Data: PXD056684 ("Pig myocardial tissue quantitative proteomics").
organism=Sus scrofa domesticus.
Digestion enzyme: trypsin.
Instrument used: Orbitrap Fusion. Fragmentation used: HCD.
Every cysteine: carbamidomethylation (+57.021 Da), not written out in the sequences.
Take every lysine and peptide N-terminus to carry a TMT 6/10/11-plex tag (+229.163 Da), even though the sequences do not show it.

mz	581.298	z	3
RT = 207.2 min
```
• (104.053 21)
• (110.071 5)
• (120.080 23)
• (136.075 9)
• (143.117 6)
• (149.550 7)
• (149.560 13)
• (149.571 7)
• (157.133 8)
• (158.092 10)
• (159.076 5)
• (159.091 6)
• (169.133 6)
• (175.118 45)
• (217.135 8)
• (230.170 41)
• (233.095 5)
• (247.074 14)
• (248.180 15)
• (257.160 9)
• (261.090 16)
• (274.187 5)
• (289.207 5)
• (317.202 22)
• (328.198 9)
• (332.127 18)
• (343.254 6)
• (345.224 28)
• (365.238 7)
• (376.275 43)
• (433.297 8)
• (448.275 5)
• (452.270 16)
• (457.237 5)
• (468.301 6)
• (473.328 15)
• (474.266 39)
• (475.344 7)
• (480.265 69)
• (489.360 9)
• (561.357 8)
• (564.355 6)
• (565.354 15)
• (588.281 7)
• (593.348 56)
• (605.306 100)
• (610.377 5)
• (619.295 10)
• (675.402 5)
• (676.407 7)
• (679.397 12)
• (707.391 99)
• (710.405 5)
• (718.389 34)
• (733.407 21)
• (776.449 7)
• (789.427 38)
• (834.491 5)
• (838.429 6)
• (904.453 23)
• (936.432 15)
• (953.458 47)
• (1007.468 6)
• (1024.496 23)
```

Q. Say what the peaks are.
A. 175.118 = y1 +R; 274.187 = y2 +V; 345.224 = y3 +A; 474.266 = y4 +E; 605.306 = y5 +M; 718.389 = y6 +I; 789.427 = y7 +A; 904.453 = y8 +D; 317.202 = b1 +S; 480.265 = b2 +Y; 593.348 = b3 +L; 707.391 = b4 +N; 838.429 = b5 +M; 953.458 = b6 +D; 1024.496 = b7 +A; 158.092 = y1-NH3; 257.160 = y2-NH3; 328.198 = y3-NH3; 457.237 = y4-NH3; 588.281 = y5-NH3; 936.432 = b6-NH3; 1007.468 = b7-NH3; 289.207 = a1; 452.270 = a2; 565.354 = a3; 679.397 = a4; 233.095 = ME-CO internal; 247.074 = MD internal; 261.090 = ME internal; 332.127 = MEA internal; 104.053 = immonium M; 136.075 = immonium Y; 230.170 = whole tag

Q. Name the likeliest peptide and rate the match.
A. SYLNMDAIMEAVR [almost certain, 99%]